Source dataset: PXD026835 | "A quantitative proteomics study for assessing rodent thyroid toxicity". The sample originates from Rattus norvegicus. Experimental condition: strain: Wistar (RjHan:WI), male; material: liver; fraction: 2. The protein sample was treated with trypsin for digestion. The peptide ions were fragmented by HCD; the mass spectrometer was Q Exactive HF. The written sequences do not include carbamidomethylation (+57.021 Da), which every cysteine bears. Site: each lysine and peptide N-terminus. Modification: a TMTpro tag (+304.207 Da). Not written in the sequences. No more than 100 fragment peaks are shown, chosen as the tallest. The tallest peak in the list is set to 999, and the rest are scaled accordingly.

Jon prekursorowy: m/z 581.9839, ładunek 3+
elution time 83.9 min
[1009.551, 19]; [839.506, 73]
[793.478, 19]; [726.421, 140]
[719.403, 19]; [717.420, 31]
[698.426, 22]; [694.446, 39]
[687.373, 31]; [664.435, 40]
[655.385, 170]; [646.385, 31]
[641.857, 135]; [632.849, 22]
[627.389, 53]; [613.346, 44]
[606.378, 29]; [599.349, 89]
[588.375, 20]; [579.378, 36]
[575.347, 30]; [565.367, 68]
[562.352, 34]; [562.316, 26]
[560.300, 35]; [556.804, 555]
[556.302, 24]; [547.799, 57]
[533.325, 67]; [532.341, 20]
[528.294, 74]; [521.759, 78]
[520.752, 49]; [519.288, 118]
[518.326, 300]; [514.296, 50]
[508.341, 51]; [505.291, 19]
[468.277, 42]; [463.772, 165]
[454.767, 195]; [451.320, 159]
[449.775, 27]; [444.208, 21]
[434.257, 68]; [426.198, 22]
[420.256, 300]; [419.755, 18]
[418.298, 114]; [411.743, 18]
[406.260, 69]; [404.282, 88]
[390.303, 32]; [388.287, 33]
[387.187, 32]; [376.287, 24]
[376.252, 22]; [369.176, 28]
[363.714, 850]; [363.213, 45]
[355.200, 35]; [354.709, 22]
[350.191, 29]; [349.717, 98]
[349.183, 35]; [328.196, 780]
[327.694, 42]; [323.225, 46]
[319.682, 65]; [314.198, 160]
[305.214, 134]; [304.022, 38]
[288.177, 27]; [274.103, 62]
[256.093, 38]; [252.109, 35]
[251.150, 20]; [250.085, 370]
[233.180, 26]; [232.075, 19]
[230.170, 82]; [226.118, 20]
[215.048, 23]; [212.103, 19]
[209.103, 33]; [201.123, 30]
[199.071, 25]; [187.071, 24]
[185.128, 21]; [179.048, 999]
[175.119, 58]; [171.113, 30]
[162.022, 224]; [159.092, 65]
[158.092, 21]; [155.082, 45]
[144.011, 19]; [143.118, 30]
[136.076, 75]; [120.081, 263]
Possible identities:
1) VNHALSEGLGVIAC (0.99)
Mods: only the fixed ones; Backbone bonds with an ion: 12 of 13; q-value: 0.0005; Measured neutral mass: 1742.930 Da
Assigned peaks:
- y(1), 179.048
- y(2), 250.085
- b(1), 404.282
- b(2), 518.326
- b(3), 655.385
- b(3)++, 328.196
- b(4), 726.421
- b(4)++, 363.714
- b(5), 839.506
- b(5)++, 420.256
- b(6)++, 463.772
- b(7)++, 528.294
- b(8)++, 556.804
- b(9)++, 613.346
- b(10)++, 641.857
- y(2)-H2O, 232.075
- b(3)-NH3++, 319.682
- b(4)-H2O++, 354.709
- b(4)-NH3++, 355.200
- b(5)-NH3++, 411.743
- b(6)-H2O++, 454.767
- b(7)-H2O++, 519.288
- b(8)-H2O++, 547.799
- b(10)-H2O++, 632.849
- a(1), 376.287
- a(3), 627.389
- a(4), 698.426
- int. GL-CO, 143.118
- int. GL, 171.113
- int. AL, 185.128
- int. EG, 187.071
- int. LS, 201.123
- int. HA, 209.103
- int. NH, 252.109
- int. SEG-H2O, 256.093
- int. SEG, 274.103
- int. LSEG, 387.187
- tag ion, 305.214